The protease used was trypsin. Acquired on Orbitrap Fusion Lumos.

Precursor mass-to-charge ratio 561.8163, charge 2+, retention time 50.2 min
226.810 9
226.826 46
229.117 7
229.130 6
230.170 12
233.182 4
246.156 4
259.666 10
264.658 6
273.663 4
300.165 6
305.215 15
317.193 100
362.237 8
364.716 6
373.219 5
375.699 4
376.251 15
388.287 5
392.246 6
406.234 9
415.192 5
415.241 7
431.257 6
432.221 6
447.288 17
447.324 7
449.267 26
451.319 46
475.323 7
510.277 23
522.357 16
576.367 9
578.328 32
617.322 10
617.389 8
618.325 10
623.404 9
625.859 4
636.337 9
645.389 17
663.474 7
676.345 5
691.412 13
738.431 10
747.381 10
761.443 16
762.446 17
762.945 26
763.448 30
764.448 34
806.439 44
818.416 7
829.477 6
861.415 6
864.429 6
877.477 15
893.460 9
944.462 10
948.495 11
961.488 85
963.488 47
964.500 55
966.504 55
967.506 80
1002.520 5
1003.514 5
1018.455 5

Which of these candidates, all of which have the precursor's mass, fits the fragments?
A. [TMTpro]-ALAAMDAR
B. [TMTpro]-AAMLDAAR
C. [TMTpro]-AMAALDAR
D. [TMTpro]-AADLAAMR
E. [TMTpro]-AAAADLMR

B
How many b and y ions match? 6 for A, 11 for B, 7 for C, 5 for D and 5 for E.

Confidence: 99%
Fragment annotation: {"y2-NH3": 229.130, "y2": 246.156, "y3-NH3": 300.165, "intact tag": 305.215, "y3": 317.193, "b1": 376.251, "y4-NH3": 415.192, "y4": 432.221, "b2": 447.288, "b3": 578.328, "y6": 676.345, "b4": 691.412, "y7": 747.381, "b5": 806.439, "b6": 877.477}